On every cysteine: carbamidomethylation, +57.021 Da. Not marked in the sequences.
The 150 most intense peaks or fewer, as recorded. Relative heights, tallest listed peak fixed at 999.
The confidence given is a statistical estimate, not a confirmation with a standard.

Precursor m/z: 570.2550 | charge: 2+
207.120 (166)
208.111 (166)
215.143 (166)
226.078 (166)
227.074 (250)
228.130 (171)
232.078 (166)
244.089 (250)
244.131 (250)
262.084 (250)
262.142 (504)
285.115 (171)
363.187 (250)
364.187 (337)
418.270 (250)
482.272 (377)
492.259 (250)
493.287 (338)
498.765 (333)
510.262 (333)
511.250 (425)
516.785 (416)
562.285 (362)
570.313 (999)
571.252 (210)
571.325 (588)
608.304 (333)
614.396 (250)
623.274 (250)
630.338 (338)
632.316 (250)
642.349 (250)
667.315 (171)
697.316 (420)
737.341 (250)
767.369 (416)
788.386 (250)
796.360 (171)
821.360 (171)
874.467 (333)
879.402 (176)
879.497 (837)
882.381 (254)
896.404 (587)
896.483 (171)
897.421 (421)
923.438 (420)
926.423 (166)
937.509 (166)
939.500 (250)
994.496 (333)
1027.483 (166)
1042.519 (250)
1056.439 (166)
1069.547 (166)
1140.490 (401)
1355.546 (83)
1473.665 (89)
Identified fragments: 226.078 = b2-H2O | 244.089 = b2 | 244.131 = y2-H2O | 262.142 = y2 | 363.187 = y3 | 510.262 = y4 | 767.369 = y6 | 879.402 = y7-NH3 | 896.404 = y7
ID: DQEAWFTDK [almost certain]
Modified residues: none
Error: +2.1 ppm
Backbone bonds with an ion: 5 of 8
Neutral mass: 1138.495 Da
Residues whose order the peaks leave open: D1-Q2, A4-W5, D8-K9

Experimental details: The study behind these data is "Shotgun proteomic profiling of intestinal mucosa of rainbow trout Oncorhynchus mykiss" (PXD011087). The sample derives from Oncorhynchus mykiss. Conditions of this sample: material: posterior intestinal mucosa; treatment: mock exposure (sterile tryptic soya broth); time: 3 days post exposure; extract: FASP tryptic digest. Enzyme used for proteolysis: trypsin. Acquisition was done on TripleTOF 5600.